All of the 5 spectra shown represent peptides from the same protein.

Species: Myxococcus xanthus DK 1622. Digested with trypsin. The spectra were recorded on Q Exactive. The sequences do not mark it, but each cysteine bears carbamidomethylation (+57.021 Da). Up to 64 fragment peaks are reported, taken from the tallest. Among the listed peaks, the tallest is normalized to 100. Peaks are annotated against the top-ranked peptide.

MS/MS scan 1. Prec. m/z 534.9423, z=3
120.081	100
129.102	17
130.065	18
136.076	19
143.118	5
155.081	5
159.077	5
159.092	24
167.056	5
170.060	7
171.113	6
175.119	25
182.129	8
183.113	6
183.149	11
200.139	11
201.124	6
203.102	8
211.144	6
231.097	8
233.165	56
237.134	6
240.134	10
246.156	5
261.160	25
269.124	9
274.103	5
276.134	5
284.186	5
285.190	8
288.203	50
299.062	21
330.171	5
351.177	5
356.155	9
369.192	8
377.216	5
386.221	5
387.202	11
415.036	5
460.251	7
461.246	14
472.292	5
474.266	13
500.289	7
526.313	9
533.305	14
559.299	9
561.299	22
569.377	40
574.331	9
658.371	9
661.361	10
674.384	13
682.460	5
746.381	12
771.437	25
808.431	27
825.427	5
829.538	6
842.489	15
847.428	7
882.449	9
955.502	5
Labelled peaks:
* 120.081 = immonium F
* 175.119 = y_1+
* 233.165 = a_2+
* 261.160 = b_2+
* 269.124 = int(PGN)
* 274.103 = int(TGD)
* 288.203 = y_2+
* 356.155 = int(PGNS)
* 377.216 = y_7-H2O++
* 386.221 = y_7++
* 460.251 = y_4+
* 561.299 = y_5+
* 674.384 = y_6+
* 771.437 = y_7+
Peptide matches: {"FLSEPGNSPLTGDLR": "99%"}

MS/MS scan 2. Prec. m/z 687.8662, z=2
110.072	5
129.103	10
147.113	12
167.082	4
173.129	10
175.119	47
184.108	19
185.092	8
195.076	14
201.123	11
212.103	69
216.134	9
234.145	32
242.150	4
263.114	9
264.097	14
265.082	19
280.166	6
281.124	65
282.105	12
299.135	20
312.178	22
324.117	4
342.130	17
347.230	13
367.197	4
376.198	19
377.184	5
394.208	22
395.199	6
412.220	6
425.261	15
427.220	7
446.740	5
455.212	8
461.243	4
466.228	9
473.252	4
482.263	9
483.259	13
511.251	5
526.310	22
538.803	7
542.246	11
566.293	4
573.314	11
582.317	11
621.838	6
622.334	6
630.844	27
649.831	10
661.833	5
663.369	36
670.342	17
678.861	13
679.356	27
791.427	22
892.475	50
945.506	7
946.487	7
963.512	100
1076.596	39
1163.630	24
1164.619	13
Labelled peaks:
* 110.072 = immonium H
* 167.082 = int(PS-H2O)
* 173.129 = int(SI-CO)
* 175.119 = y_1+
* 184.108 = a_2+
* 185.092 = int(PS)
* 195.076 = b_2-NH3+
* 201.123 = int(SI)
* 212.103 = b_2+
* 281.124 = b_3-H2O+
* 282.105 = b_3-NH3+
* 299.135 = b_3+
* 312.178 = y_2+
* 394.208 = b_4-H2O+
* 412.220 = b_4+
* 425.261 = y_3+
* 446.740 = y_7++
* 466.228 = b_5-NH3+
* 473.252 = y_8-H2O++
* 482.263 = y_8++
* 483.259 = b_5+
* 526.310 = y_4+
* 538.803 = y_9++
* 566.293 = b_6-H2O+
* 573.314 = y_10-H2O++
* 582.317 = y_10++
* 621.838 = y_11-H2O++
* 622.334 = y_11-NH3++
* 630.844 = y_11++
* 663.369 = y_5+
* 678.861 = precursor-H2O++
* 679.356 = precursor-NH3++
* 791.427 = y_6+
* 892.475 = y_7+
* 945.506 = y_8-H2O+
* 946.487 = y_8-NH3+
* 963.512 = y_8+
* 1076.596 = y_9+
* 1163.630 = y_10+
Peptide matches: {"NPSIATQHTLHR": "99%"}

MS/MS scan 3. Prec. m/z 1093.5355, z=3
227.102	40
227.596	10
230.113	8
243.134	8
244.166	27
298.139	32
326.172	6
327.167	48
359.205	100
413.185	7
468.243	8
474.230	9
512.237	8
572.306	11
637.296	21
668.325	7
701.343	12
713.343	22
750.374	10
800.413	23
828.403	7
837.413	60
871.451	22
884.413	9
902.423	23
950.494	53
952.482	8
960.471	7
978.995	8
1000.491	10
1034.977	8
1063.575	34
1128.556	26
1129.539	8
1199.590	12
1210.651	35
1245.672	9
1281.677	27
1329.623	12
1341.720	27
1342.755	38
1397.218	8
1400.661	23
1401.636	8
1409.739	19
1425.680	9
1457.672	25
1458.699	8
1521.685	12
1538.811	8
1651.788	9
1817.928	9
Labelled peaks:
* 243.134 = b_2+
* 359.205 = y_3+
* 413.185 = int(PWE)
* 474.230 = y_4+
* 637.296 = y_5+
* 750.374 = y_6+
* 837.413 = y_7+
* 950.494 = y_8+
* 1034.977 = b_20++
* 1063.575 = y_9+
* 1210.651 = y_10+
* 1281.677 = y_11+
* 1329.623 = b_13+
* 1400.661 = b_14+
* 1409.739 = y_12+
* 1457.672 = b_15+
* 1538.811 = y_13+
Peptide matches: {"IEGNPDHPVNQGAAGPWEQAFLLSLYDPSR": "99%"}

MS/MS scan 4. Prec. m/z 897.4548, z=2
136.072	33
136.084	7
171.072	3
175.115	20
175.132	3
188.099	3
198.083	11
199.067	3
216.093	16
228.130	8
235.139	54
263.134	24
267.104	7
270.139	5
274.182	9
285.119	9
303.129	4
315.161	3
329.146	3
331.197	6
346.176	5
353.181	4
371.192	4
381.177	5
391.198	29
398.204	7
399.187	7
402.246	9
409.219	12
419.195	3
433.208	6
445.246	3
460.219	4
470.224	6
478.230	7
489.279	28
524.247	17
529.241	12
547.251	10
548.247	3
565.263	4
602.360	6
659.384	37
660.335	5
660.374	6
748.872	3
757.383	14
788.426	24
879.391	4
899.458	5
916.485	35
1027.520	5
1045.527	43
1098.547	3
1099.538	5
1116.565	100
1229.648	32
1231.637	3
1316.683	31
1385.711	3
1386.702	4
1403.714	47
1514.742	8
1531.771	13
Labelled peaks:
* 285.119 = int(QSS-H2O)
* 303.129 = int(QSS)
* 329.146 = int(AEQ)
* 391.198 = b_3+
* 402.246 = y_3+
* 460.219 = b_4-H2O+
* 478.230 = b_4+
* 489.279 = y_4+
* 547.251 = b_5-H2O+
* 565.263 = b_5+
* 602.360 = y_5+
* 659.384 = y_6+
* 660.335 = b_6-H2O+
* 757.383 = y_14-H2O++
* 788.426 = y_7+
* 899.458 = y_8-NH3+
* 916.485 = y_8+
* 1027.520 = y_9-H2O+
* 1045.527 = y_9+
* 1098.547 = y_10-H2O+
* 1099.538 = y_10-NH3+
* 1116.565 = y_10+
* 1229.648 = y_11+
* 1316.683 = y_12+
* 1385.711 = y_13-H2O+
* 1386.702 = y_13-H2O+ isotope
* 1403.714 = y_13+
* 1514.742 = y_14-NH3+
* 1531.771 = y_14+
Peptide matches: {"YVQSSIAEQEGLSQVR": "99%"}

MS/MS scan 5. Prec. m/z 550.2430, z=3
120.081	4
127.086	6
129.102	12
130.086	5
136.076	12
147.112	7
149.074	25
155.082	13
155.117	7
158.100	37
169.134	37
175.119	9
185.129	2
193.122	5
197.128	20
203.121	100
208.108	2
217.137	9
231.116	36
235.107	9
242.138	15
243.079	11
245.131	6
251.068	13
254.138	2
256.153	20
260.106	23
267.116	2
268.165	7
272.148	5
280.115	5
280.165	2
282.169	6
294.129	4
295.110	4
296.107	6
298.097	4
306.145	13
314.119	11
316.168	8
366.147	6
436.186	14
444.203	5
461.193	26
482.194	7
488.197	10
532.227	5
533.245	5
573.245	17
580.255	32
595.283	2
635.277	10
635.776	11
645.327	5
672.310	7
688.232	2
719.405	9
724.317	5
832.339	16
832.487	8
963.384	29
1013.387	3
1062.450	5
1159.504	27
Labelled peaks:
* 129.102 = y_1-H2O+
* 130.086 = y_1-NH3+
* 147.112 = y_1+
* 169.134 = int(PV-CO)
* 197.128 = int(PV)
* 203.121 = a_2+
* 231.116 = b_2+
* 260.106 = int(MQ)
* 298.097 = int(HC)
* 436.186 = y_3+
* 482.194 = y_7++
* 488.197 = int(PVMC)
* 573.245 = y_4+
* 580.255 = y_9++
* 635.277 = y_10-H2O++
* 635.776 = y_10-NH3++
* 672.310 = y_5+
* 832.339 = y_6+
* 963.384 = y_7+
* 1062.450 = y_8+
* 1159.504 = y_9+
Peptide matches: {"MVMQPVMCVHCEK": "99%"}

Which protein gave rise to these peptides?
Molybdopterin oxidoreductase, iron-sulfur binding subunit (MXAN_6079, Q1CZF9).

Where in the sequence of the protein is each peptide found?
IEGNPDHPVNQGAAGPWEQAFLLSLYDPSR (160-189), FLSEPGNSPLTGDLR (227-241), YVQSSIAEQEGLSQVR (432-447), NPSIATQHTLHR (779-790), MVMQPVMCVHCEK (877-889).

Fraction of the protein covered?
The coverage comes to 86 of 1064 residues, or 8%.